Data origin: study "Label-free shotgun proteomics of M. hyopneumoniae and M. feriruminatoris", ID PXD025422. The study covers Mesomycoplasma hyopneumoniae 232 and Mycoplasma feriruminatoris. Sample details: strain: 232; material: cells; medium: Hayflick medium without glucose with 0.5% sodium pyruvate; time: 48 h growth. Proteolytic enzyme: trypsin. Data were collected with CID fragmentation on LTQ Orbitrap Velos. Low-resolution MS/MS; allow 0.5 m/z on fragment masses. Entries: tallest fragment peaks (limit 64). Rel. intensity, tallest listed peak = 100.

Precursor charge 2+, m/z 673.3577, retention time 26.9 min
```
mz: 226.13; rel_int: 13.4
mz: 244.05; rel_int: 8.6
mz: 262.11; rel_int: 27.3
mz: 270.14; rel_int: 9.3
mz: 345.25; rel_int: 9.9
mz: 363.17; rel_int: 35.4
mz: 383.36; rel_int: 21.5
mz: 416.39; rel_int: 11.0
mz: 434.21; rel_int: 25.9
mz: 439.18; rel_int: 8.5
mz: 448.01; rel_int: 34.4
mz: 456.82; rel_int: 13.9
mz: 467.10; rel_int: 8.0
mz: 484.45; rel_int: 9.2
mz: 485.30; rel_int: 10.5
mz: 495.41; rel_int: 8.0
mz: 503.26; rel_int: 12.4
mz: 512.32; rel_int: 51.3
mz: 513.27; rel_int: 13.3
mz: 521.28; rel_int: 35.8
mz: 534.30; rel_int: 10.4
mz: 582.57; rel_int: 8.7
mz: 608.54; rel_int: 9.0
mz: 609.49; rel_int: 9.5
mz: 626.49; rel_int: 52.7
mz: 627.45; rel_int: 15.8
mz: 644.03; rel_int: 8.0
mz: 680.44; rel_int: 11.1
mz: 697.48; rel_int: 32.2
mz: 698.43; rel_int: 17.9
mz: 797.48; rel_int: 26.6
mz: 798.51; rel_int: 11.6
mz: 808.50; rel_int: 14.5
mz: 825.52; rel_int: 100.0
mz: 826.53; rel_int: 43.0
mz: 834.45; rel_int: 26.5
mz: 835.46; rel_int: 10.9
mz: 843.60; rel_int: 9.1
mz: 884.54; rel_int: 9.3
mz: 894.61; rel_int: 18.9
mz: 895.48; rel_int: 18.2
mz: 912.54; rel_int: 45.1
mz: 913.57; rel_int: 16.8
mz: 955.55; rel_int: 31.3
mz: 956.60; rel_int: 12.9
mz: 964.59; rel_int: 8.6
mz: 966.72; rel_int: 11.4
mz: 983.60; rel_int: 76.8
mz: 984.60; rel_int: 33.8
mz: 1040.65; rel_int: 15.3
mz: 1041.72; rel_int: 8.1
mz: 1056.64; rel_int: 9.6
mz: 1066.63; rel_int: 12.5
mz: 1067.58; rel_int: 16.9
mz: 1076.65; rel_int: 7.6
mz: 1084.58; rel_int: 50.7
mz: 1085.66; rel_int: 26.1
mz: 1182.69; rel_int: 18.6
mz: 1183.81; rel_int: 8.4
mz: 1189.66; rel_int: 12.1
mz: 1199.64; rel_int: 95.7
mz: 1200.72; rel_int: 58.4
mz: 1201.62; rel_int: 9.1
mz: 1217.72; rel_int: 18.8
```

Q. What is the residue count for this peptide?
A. The peptide has 12 residues.

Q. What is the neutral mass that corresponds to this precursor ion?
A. Applying (m/z − 1.00728) × 2 yields 1344.701 Da.

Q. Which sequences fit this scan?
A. RLIENAQSATDK - 0.99

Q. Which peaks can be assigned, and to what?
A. 262.11 y2; 270.14 b2; 345.25 y3-H2O; 363.17 y3; 383.36 b3; 434.21 y4; 456.82 b8++; 484.45 a4; 495.41 b4-NH3; 503.26 y5-H2O; 512.32 b4; 513.27 b4 M+1; 521.28 y5; 626.49 b5; 627.45 b5 M+1; 680.44 b6-NH3; 697.48 b6; 698.43 b6 M+1; 797.48 a7; 808.50 b7-NH3; 825.52 b7; 826.53 b7 M+1; 834.45 y8; 835.46 y8 M+1; 884.54 a8; 894.61 b8-H2O; 912.54 b8; 913.57 b8 M+1; 983.60 b9; 984.60 b9 M+1; 1056.64 a10; 1066.63 b10-H2O; 1067.58 b10-NH3; 1076.65 y10; 1084.58 b10; 1085.66 b10 M+1; 1182.69 b11-NH3; 1183.81 b11-NH3 M+1; 1189.66 y11; 1199.64 b11; 1200.72 b11 M+1

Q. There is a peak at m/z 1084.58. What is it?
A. The peak at m/z 1084.58 belongs to b10, i.e. the first 10 residues (RLIENAQSAT), charge 1+.